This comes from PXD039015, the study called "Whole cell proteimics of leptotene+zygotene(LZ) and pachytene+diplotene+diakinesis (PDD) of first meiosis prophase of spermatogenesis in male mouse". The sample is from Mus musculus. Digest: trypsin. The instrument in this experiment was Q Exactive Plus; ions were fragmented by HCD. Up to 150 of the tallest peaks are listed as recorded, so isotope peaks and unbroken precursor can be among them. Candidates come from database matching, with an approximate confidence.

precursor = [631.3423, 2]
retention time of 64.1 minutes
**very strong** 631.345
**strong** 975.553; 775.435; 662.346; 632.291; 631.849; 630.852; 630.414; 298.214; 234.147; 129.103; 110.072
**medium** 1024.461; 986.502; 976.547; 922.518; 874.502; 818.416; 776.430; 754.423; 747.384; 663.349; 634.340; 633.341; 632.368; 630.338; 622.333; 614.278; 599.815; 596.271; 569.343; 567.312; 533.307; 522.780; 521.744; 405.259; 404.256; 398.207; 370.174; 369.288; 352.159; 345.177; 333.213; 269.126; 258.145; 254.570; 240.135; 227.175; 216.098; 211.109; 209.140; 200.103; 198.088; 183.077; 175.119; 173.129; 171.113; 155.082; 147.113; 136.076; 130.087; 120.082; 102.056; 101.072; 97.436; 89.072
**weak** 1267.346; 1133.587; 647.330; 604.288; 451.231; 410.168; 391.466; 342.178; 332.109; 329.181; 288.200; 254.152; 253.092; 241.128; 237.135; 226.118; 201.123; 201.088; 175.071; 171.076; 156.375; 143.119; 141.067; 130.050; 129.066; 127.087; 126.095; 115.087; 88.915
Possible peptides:
1. GASATVLEETRK (0.99)
Mods: none | Chemical formula: C52H92N16O20 | Explained intensity: 38% | Backbone bonds with an ion: 8 of 11 | Order not shown by the fragments: G1-A2, E9-R11
Marked peaks: precursor²⁺ = 631.345; y1-H2O = 129.103; precursor²⁺ 13C = 631.849; y6 = 775.435; y5 = 662.346; y8 = 975.553; y1 = 147.113; a2 = 101.072; y7 = 874.502; precursor-H2O²⁺ = 622.333; b3 = 216.098; b4-H2O = 269.126; immonium E = 102.056; b3-H2O = 198.088; y1-NH3 = 130.087; y4 = 533.307; y10²⁺ = 567.312; b5-H2O = 370.174; y5 13C = 663.349; b2 = 129.066